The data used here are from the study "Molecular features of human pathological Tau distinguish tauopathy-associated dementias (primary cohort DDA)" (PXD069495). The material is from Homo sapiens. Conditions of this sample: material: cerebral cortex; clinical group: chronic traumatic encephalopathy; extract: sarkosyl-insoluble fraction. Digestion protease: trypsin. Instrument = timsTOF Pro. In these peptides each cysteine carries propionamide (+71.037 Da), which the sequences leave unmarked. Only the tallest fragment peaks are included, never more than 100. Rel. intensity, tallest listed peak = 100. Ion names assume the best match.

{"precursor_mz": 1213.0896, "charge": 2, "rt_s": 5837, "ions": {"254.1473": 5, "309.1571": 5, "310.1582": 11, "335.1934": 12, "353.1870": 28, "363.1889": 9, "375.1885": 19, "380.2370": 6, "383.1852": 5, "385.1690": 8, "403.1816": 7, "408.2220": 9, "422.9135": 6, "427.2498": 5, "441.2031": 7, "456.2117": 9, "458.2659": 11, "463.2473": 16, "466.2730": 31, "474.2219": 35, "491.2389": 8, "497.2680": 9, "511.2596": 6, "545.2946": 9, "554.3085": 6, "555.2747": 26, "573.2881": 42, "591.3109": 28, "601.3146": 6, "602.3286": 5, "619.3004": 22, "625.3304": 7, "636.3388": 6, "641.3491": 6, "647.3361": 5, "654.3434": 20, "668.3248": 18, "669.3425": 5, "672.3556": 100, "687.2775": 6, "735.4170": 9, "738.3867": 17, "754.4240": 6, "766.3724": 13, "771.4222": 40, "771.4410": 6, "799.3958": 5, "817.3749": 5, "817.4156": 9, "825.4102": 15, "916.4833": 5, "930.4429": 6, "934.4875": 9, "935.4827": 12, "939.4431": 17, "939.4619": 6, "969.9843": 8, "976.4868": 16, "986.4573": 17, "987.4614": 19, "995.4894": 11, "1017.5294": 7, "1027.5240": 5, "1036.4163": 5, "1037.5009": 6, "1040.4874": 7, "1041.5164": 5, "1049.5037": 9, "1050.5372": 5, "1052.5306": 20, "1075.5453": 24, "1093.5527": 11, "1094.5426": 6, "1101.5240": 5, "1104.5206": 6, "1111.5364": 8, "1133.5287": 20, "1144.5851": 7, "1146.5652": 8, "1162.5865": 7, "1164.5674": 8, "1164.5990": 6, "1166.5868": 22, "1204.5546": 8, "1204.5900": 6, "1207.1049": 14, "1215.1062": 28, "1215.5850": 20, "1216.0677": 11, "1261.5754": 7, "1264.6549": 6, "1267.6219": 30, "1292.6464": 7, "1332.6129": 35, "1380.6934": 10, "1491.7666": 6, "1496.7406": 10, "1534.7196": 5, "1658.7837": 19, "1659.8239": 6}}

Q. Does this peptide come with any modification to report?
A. Yes, record cyclisation to pyroglutamate on the N-terminus.

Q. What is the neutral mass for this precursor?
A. The neutral mass is 2424.165 Da, from (m/z − 1.00728) × 2.

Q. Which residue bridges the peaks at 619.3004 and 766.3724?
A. Gap of 147.0720 observed, consistent with residue mass 147.0684 for phenylalanine (F).

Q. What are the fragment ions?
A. 363.1889: y3 +DTK | 491.2389: y4 +Q | 619.3004: y5 +Q | 766.3724: y6 +F | 986.4573: y8 +GY | 1133.5287: y9 +F | 1204.5546: y10 +A | 1261.5754: y11 +G | 1332.6129: y12 +A | 353.1870: b3 +(pyro)-QLQ | 466.2730: b4 +L | 668.3248: b6 +SD | 1093.5527: b10 | 1164.5990: b11 +A | 1292.6464: b13 +GA | 1496.7406: b15 +FG | 1659.8239: b16 +Y | 474.2219: y4-NH3 | 976.4868: b9-H2O | 1075.5453: b10-H2O | 1146.5652: b11-H2O | 1264.6549: a13 | 1204.5900: precursor-NH3²⁺ | 497.2680: internal PQTVA | 987.4614: y8 isotope

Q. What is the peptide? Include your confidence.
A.
#1 (pyro)-QLQLSDPQTVAGAFGYFQQDTK	0.99

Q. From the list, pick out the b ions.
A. b3, b4, b6, b10, b11, b13, b15 and b16.

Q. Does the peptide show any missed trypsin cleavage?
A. No missed sites.

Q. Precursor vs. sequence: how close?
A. The deviation from the calculated m/z of 1213.0872 is +2.0 ppm.

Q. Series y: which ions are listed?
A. y3, y4, y5, y6, y8, y9, y10, y11 and y12.